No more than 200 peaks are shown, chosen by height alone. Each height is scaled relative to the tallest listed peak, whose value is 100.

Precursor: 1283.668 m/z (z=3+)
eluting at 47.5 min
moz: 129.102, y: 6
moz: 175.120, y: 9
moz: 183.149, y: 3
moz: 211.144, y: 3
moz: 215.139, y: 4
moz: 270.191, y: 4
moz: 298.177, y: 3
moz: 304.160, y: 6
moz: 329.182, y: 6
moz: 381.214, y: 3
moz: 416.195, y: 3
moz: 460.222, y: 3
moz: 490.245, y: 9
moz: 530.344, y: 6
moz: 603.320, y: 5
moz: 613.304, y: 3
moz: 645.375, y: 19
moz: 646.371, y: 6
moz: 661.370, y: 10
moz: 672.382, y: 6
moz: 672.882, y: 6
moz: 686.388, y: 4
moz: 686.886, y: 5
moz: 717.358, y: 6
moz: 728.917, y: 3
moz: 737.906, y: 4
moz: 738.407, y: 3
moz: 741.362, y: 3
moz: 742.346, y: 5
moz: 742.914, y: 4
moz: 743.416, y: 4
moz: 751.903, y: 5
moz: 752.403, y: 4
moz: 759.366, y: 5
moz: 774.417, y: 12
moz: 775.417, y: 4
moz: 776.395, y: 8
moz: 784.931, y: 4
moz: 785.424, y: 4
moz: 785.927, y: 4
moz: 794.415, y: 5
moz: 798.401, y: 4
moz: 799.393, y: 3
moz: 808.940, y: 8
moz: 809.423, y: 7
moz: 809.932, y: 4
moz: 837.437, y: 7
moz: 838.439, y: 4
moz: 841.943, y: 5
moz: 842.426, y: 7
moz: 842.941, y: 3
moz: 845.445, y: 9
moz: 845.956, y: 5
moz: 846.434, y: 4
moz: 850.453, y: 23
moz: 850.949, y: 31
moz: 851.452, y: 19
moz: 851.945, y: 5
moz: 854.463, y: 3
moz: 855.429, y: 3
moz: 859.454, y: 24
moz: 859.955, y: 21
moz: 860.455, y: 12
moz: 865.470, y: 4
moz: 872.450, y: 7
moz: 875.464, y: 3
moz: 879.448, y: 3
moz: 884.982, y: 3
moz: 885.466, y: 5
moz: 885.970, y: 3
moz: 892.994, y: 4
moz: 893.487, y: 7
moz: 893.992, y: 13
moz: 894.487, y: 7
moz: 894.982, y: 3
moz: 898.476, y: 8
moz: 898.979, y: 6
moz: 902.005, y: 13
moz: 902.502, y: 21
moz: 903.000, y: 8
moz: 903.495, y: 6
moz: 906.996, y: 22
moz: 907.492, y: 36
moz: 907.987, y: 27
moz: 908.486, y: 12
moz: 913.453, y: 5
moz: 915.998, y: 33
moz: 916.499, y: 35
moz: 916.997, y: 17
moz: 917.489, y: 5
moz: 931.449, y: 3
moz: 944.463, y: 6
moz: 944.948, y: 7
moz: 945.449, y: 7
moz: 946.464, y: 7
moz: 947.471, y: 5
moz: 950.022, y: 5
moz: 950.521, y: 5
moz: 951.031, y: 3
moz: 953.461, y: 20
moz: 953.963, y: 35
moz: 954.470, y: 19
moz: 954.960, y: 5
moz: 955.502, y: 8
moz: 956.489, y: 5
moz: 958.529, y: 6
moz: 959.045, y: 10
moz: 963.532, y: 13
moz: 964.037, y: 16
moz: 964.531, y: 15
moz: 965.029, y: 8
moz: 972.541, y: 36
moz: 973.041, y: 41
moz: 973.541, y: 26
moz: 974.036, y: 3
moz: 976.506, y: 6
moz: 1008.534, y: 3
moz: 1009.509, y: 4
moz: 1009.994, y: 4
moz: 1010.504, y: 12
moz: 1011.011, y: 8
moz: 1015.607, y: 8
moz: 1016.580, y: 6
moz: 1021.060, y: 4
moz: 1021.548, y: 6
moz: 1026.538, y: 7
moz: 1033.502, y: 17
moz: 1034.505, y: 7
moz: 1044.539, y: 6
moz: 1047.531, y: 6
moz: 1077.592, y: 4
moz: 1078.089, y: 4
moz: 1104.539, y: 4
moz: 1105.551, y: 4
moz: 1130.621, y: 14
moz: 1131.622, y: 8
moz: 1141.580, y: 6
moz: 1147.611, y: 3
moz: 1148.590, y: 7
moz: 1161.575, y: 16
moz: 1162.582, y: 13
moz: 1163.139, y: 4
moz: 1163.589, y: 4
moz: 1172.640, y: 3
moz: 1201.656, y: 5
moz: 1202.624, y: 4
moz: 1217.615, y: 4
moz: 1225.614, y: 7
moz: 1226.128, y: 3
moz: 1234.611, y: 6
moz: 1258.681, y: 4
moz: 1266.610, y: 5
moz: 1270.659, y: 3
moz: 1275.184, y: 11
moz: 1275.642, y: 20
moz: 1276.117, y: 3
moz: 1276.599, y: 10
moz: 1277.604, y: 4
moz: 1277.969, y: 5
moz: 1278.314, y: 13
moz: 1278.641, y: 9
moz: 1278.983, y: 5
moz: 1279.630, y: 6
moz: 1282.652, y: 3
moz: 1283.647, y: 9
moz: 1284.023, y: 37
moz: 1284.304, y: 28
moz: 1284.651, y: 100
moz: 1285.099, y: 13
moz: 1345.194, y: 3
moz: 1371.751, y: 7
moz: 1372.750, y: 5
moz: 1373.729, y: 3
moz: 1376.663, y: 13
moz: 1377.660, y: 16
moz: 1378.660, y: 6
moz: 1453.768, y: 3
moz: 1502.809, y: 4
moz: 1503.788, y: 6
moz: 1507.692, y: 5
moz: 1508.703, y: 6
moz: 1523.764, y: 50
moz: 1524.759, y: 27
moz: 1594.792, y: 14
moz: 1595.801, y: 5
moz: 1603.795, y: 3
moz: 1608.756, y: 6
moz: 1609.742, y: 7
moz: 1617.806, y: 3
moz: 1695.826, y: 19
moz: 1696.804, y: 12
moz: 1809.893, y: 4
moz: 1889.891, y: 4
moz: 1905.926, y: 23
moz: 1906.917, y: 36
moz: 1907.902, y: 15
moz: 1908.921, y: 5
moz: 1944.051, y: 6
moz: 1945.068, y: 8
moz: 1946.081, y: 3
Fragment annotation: 175.120: y1, 304.160: y2, 490.245: y3, 603.320: y4, 717.358: y5, 1033.502: y8, 1104.539: y9, 1161.575: y10, 1376.663: y12, 1507.692: y13, 1608.756: y14, 1905.926: y17, 953.461: y17++, 1009.994: y18++, 270.191: b2, 530.344: b4, 645.375: b5, 774.417: b6, 902.502: b7, 1015.607: b8, 1130.621: b9, 1201.656: b10, 1258.681: b11, 1371.751: b12, 686.388: b12++, 1502.809: b13, 751.903: b13++, 808.940: b14++, 859.454: b15++, 915.998: b16++, 1944.051: b17, 972.541: b17++, 1021.060: b18++, 1077.592: b19++, 944.463: y17-H2O++, 944.948: y17-NH3++, 885.466: b7-NH3, 742.914: b13-H2O++, 850.453: b15-H2O++, 850.949: b15-NH3++, 906.996: b16-H2O++, 907.492: b16-NH3++, 963.532: b17-H2O++, 1163.139: b21-NH3++, 1277.969: parent-NH3+++, 183.149: int. IP-CO, 211.144: int. IP, 215.139: int. TI, 298.177: int. PLS, 329.182: int. NTI, 416.195: int. GIMN, 460.222: int. IMNT, 686.886: b12++ iso1, 743.416: b13-H2O++ iso1, 752.403: b13++ iso1, 775.417: b6 iso1, 851.452: b15-NH3++ iso1, 859.955: b15++ iso1, 860.455: b15++ iso2, 907.987: b16-NH3++ iso1, 908.486: b16-NH3++ iso2, 916.499: b16++ iso1, 916.997: b16++ iso2, 945.449: y17-NH3++ iso1, 953.963: y17++ iso1, 954.470: y17++ iso2, 964.037: b17-H2O++ iso1, 964.531: b17-H2O++ iso2, 965.029: b17-H2O++ iso3, 973.041: b17++ iso1, 973.541: b17++ iso2, 974.036: b17++ iso3, 1034.505: y8 iso1, 1078.089: b19++ iso1, 1105.551: y9 iso1, 1131.622: b9 iso1, 1162.582: y10 iso1, 1163.589: y10 iso2, 1278.314: parent-NH3+++ iso1, 1278.641: parent-NH3+++ iso2, 1278.983: parent-NH3+++ iso3, 1372.750: b12 iso1, 1377.660: y12 iso1, 1378.660: y12 iso2, 1508.703: y13 iso1, 1906.917: y17 iso1, 1945.068: b17 iso1, 1946.081: b17 iso2
Sequence: RLFLDEKLDAGIMNTIIPLSTMTNGASTQNLWER
Probability: 0.99
Monoisotopic mass: 3847.9601 Da; Share of listed intensity explained: 54%; Cleavages seen: 28 of 33; Species: Nitratidesulfovibrio vulgaris

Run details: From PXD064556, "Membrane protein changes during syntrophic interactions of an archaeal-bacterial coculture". Species listed for the study: Nitratidesulfovibrio vulgaris str. Hildenborough and Methanococcus maripaludis S2. Sample details: material: whole cells; medium: CCMA medium, anaerobic, 37 °C; time: stationary phase. The peptides result from digestion with trypsin. Mass spectrometer Orbitrap Exploris 480, fragmentation HCD.